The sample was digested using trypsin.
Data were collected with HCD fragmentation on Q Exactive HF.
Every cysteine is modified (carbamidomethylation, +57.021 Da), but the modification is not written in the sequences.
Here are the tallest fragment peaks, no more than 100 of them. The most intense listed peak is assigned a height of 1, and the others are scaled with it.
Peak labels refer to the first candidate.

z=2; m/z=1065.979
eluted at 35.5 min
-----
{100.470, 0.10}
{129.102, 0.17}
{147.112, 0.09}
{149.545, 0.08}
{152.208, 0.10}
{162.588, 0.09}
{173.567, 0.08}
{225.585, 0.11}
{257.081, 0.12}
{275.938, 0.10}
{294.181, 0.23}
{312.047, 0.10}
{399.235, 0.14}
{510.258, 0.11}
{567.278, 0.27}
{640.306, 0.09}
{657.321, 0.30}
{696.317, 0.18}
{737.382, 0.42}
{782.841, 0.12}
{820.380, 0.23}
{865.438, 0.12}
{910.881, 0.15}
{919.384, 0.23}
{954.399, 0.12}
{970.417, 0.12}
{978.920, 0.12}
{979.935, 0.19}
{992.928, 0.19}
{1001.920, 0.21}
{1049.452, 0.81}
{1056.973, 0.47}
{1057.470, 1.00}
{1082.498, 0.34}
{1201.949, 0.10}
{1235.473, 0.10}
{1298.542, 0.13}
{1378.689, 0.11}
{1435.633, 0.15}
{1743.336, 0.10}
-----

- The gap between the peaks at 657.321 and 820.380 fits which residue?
  A gap of 163.059 fits tyrosine (Y), residue mass 163.063.

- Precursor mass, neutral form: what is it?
  With 1.00728 as the proton mass, (m/z − 1.00728) × 2 = 2129.943 Da.

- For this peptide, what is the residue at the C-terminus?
  Lysine, i.e. K.

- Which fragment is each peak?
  {"y1+": 147.112, "y2+": 294.181, "y4+": 510.258, "y5+": 567.278, "y6+": 696.317, "y8+": 954.399, "y9+": 1082.498, "b3+": 399.235, "b5+": 657.321, "b6+": 820.380, "b9+": 1049.452, "b12+": 1435.633, "b13++": 782.841, "b16++": 919.384, "b17++": 992.928, "y1-H2O+": 129.102, "y17-H2O++": 978.920, "b16-NH3++": 910.881, "precursor-H2O++": 1056.973, "precursor-NH3++": 1057.470}

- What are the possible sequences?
  RIEEEYGGDKEEEGSEFK (prob. 99%)

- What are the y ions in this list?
  y1, y2, y4, y5, y6, y8 and y9.

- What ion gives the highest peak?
  The signal at m/z 1057.470 corresponds to precursor-NH3++, namely the whole peptide after loss of ammonia.

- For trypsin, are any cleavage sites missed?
  No cut occurred after R1 and K10, so the count is 2.